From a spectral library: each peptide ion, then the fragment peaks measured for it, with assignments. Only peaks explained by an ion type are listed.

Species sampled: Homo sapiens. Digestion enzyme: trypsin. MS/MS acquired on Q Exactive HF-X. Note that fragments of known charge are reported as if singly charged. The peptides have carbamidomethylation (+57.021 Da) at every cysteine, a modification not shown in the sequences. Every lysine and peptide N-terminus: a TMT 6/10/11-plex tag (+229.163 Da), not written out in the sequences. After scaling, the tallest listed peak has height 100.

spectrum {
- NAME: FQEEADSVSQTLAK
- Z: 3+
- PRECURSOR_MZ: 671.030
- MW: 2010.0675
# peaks
  101.071|6 (immonium Q)
  102.055|7 (immonium E)
  120.081|4 (immonium F)
  159.113|6 (int(SV-CO))
  187.108|5 (int(SV))
  203.066|4 (int(DS))
  216.098|13 (int(SQ))
  230.170|55 (intact tag)
  299.135|14 (int(SQT-H2O))
  317.146|7 (int(SQT))
  376.275|72 (y1)
  377.238|14 (b1)
  447.312|100 (y2)
  505.296|15 (b2)
  560.397|41 (y3)
  606.345|4 (a3)
  634.339|27 (b3)
  661.444|28 (y4)
  735.387|7 (a4)
  745.371|3 (b4-H2O)
  763.382|47 (b4)
  771.491|5 (y5-H2O)
  772.476|4 (y5-NH3)
  789.503|4 (y5)
  834.419|19 (b5)
  858.522|5 (y6-H2O)
  876.535|11 (y6)
  949.446|44 (b6)
  1008.483|6 (a7)
  1018.467|36 (b7-H2O)
  1036.478|40 (b7)
  1107.551|5 (a8)
  1117.536|7 (b8-H2O)
  1135.546|8 (b8)
  1204.566|5 (b9-H2O)
  1222.579|6 (b9)
}
Confidence in the match: 99%

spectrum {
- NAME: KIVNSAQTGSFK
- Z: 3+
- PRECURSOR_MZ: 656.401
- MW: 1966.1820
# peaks
  101.071|8 (immonium Q)
  120.081|5 (immonium F)
  159.076|4 (int(SA))
  230.170|60 (intact tag)
  376.275|47 (y1)
  523.344|30 (y2)
  559.433|15 (a1)
  587.428|40 (b1)
  610.376|23 (y3)
  667.397|58 (y4)
  672.517|36 (a2)
  700.511|42 (b2)
  750.435|5 (y5-H2O)
  768.445|57 (y5)
  771.585|22 (a3)
  799.580|41 (b3)
  878.493|10 (y6-H2O)
  879.477|11 (y6-NH3)
  885.628|13 (a4)
  896.505|14 (y6)
  913.623|71 (b4)
  967.541|9 (y7)
  972.660|51 (a5)
  982.644|14 (b5-H2O)
  1000.655|100 (b5)
  1043.697|44 (a6)
  1053.679|11 (b6-H2O)
  1054.573|8 (y8)
  1071.692|70 (b6)
  1168.615|9 (y9)
  1171.756|31 (a7)
  1182.724|6 (b7-NH3)
  1199.751|72 (b7)
  1267.686|5 (y10)
  1282.784|7 (b8-H2O)
  1339.807|5 (b9-H2O)
  1357.820|9 (b9)
  1444.852|6 (b10)
  1967.188|98 (prec)
}
Confidence in the match: 99%

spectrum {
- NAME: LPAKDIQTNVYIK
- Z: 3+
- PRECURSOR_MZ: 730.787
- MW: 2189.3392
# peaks
  101.071|4 (immonium Q)
  136.076|9 (immonium Y)
  216.098|3 (int(TN))
  230.171|100 (intact tag)
  315.260|24 (a1)
  343.254|35 (b1)
  376.276|45 (y1)
  489.360|21 (y2)
  641.383|7 (int(PAKD))
  652.424|19 (y3)
  714.440|3 (int(KDIQ))
  751.493|5 (y4)
  865.538|5 (y5)
  882.527|3 (int(PAKDIQ))
  966.584|6 (y6)
  983.630|45 (b5)
  1094.646|4 (y7)
  1096.713|6 (b6)
  1196.780|4 (a7)
  1207.730|4 (y8)
  1224.773|14 (b7)
  1325.822|6 (b8)
  1411.872|3 (a9)
  1421.859|3 (b9-H2O)
  1439.863|25 (b9)
  1510.938|4 (a10)
  1538.932|11 (b10)
  1701.996|6 (b11)
  1831.087|4 (y12-NH3)
  1848.104|35 (y12)
  2190.354|46 (prec)
}
Confidence in the match: 99%

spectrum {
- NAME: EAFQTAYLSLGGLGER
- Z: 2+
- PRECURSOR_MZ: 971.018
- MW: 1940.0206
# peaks
  112.087|3 (immonium R-NH3)
  120.081|7 (immonium F)
  136.076|8 (immonium Y)
  158.093|5 (y1-NH3)
  175.119|22 (y1)
  187.072|3 (int(GE))
  228.134|2 (int(LGG))
  230.171|43 (intact tag)
  331.218|18 (a1)
  344.157|6 (y3-NH3)
  359.213|37 (b1)
  361.183|3 (y3)
  402.255|10 (a2)
  430.250|28 (b2)
  457.240|2 (y4-NH3)
  514.263|2 (y5-NH3)
  531.288|3 (y5)
  549.324|8 (a3)
  571.285|4 (y6-NH3)
  577.319|17 (b3)
  588.311|7 (y6)
  677.383|5 (a4)
  701.396|4 (y7)
  705.378|16 (b4)
  778.431|2 (a5)
  788.415|3 (b5-H2O)
  788.425|10 (y8)
  806.426|10 (b5)
  849.468|2 (a6)
  859.451|7 (b6-H2O)
  877.463|19 (b6)
  901.512|6 (y9)
  1012.533|3 (a7)
  1040.526|14 (b7)
  1064.575|9 (y10)
  1135.613|12 (y11)
  1153.611|6 (b8)
  1222.632|3 (b9-H2O)
  1236.659|15 (y12)
  1240.641|4 (b9)
  1347.693|4 (y13-NH3)
  1364.720|9 (y13)
  1467.766|2 (b12)
  1511.786|12 (y14)
  1582.824|15 (y15)
  1941.031|100 (prec)
}
Confidence in the match: 99%